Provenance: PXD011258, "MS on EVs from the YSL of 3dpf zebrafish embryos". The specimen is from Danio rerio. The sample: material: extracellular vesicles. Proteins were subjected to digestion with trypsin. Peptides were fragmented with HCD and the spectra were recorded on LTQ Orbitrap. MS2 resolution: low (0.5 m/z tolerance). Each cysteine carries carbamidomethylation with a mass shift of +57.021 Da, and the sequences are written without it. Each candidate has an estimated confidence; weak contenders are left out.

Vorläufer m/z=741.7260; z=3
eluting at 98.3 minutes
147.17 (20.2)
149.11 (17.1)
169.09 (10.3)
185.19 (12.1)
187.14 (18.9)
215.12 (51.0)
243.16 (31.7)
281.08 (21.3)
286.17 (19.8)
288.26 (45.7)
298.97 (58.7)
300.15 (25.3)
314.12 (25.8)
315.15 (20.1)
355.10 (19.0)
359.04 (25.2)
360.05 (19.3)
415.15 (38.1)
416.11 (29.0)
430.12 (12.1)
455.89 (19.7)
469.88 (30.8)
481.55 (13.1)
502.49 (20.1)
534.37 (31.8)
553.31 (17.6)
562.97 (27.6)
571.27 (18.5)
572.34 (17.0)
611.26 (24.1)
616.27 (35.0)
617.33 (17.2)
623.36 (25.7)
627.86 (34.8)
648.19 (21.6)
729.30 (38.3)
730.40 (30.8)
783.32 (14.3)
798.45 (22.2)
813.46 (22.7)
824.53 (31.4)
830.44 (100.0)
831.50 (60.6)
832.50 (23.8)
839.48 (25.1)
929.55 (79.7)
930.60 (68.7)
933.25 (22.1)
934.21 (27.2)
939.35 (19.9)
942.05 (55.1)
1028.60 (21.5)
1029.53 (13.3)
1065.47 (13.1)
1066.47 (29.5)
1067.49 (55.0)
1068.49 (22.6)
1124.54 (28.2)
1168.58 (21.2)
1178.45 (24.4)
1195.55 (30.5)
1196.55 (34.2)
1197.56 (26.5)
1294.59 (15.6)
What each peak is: y1 at 147.17, a2 at 185.19, y2-NH3 at 243.16, b10 2+ at 469.88, b12 2+ at 562.97, y5 at 616.27, y5 M+1 at 617.33, y6 at 729.30, y7-NH3 at 813.46, y7 at 830.44, y7 M+1 at 831.50, b9 at 839.48, y8 at 929.55, y9 at 1028.60, y9 M+1 at 1029.53, b12 at 1124.54, b13 at 1195.55, b14 at 1294.59
Call: VLNGPDGEGVADAVVTLNNQIK - 0.90
PTMs: none
Elemental formula: C95H159N27O34
Calculated mass: 2222.1543 Da
Mass error: +0.9 ppm
Share of listed intensity explained: 33%
Cleavages seen: 9 of 21
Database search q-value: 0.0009
Source protein: BOS complex subunit NOMO1 (nomo, X1WEJ6)
Residues: 326-347
Taxon: Danio rerio
Measured neutral mass: 2222.156 Da
Order not fixed by the main ion series: V1-G9, A11-D12, N18-I21